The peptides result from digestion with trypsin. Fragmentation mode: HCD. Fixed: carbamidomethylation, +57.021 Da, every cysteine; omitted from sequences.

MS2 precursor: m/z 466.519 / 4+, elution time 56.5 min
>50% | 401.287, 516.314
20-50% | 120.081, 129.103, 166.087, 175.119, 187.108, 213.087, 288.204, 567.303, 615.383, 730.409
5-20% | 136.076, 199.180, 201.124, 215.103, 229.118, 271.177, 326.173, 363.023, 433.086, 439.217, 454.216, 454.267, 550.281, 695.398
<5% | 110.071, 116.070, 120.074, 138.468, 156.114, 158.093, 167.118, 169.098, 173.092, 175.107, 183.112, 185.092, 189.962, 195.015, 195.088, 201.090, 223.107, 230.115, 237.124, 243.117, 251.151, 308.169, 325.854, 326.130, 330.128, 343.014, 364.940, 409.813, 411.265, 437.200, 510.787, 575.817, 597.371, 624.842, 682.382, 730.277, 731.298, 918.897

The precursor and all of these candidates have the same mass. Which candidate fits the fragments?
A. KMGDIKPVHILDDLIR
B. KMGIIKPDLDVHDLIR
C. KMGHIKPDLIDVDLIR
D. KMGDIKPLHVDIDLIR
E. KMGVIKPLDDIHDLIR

KMGHIKPDLIDVDLIR (C).

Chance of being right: 0.99
Peak identities:
- 175.119: y1+
- 288.204: y2+
- 401.287: y3+
- 516.314: y4+
- 615.383: y5+
- 730.409: y6+
- 567.303: b5+
- 695.398: b6+
- 510.787: b9++
- 624.842: b11++
- 158.093: y1-NH3+
- 271.177: y2-NH3+
- 597.371: y5-H2O+
- 243.117: b2-NH3+
- 437.200: b4-NH3+
- 550.281: b5-NH3+
- 185.092: internal PD-CO
- 187.108: internal DV-CO
- 195.088: internal GH
- 201.124: internal DL-CO
- 213.087: internal PD
- 215.103: internal DV
- 229.118: internal DL
- 251.151: internal HI
- 326.130: internal MGH
- 326.173: internal PDL
- 330.128: internal DVD
- 454.267: internal IKPD
- 110.071: immonium H